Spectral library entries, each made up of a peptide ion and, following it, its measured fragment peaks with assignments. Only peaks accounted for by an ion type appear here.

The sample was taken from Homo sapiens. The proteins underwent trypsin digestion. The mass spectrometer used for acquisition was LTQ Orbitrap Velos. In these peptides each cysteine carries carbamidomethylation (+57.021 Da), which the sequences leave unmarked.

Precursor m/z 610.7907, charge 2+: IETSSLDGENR
86.097 : 100.0% Imm-L/I; 102.055 : 6.8% Imm-E; 112.087 : 3.3% Imm-R-NH3; 175.119 : 12.6% y1; 215.139 : 40.6% a2
243.133 : 30.5% b2; 272.135 : 7.0% y2-NH3; 289.162 : 14.9% y2; 475.225 : 39.7% y4; 590.252 : 10.7% y5
703.336 : 7.7% y6; 790.365 : 13.7% y7; 877.405 : 12.4% y8; 978.440 : 22.7% y9; 1107.493 : 3.4% y10
Confidence in the match: 0.99

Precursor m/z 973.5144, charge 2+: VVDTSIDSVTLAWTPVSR
171.149 : 48.6% a2; 175.119 : 40.1% y1; 189.086 : 13.5% internal-TS; 199.144 : 31.2% b2; 215.102 : 15.1% internal-VD
217.083 : 22.1% internal-DT; 284.160 : 16.7% internal-PVS; 298.139 : 17.4% internal-VDT-H2O; 314.171 : 27.0% b3; 316.150 : 25.1% internal-VDT
343.207 : 17.3% y3-H2O; 417.198 : 15.0% internal-DTSI; 441.245 : 33.8% y4-NH3; 458.272 : 100.0% y4; 484.238 : 26.0% b5-H2O
502.250 : 13.3% b5; 542.289 : 13.3% y5-NH3; 559.319 : 67.1% y5; 745.398 : 70.0% y6; 816.434 : 88.0% y7
929.522 : 39.0% y8; 1030.569 : 90.1% y9; 1129.631 : 24.3% y10; 1216.663 : 44.9% y11; 1217.669 : 46.6% y11 isotope
1331.695 : 97.2% y12; 1444.776 : 25.7% y13; 1632.853 : 15.9% y15
Confidence in the match: 0.99